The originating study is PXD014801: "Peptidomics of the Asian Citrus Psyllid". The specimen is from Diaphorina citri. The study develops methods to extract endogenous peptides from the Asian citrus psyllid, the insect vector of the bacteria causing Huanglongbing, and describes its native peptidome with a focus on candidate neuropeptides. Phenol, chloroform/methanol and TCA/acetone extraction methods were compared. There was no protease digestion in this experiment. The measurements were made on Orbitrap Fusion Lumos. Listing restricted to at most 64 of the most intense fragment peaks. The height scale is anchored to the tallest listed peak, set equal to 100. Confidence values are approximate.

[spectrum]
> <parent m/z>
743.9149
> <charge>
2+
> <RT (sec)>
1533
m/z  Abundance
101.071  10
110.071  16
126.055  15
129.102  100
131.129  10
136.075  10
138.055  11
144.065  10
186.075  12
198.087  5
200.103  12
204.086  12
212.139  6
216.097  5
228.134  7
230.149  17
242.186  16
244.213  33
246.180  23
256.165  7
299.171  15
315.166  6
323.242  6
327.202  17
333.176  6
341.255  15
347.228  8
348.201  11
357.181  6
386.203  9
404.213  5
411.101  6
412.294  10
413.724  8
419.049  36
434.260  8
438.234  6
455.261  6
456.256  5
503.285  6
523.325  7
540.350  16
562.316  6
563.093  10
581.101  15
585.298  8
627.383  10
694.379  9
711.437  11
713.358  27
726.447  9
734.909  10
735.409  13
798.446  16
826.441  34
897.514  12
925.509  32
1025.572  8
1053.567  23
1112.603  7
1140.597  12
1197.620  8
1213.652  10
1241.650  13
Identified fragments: y2 +KV = 246.180; y3 +T = 347.228; y4 +S = 434.260; y5 +Q = 562.316; b4 = 456.256; b5 +E = 585.298; b6 +Q = 713.358; b6^2 = 357.181; b7 +I = 826.441; b7^2 = 413.724; b8 +V = 925.509; b9 +Q = 1053.567; b10 +S = 1140.597; b11 +T = 1241.650; a7 = 798.446; a8 = 897.514; a9 = 1025.572; a10 = 1112.603; a11 = 1213.652; parent-H2O^2 = 734.909; internal-VQS = 315.166; Imm-Q = 101.071; parent-H2O^2+i = 735.409
Proposed peptide: RAVEEQIVQSTKV 99%
Modified residues: none | Elemental formula: C63H111N19O22 | Cleavages seen: 8 of 12 | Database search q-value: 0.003 | Observed mass: 1485.815 Da | Order taken from the database: R1-E4, K12-V13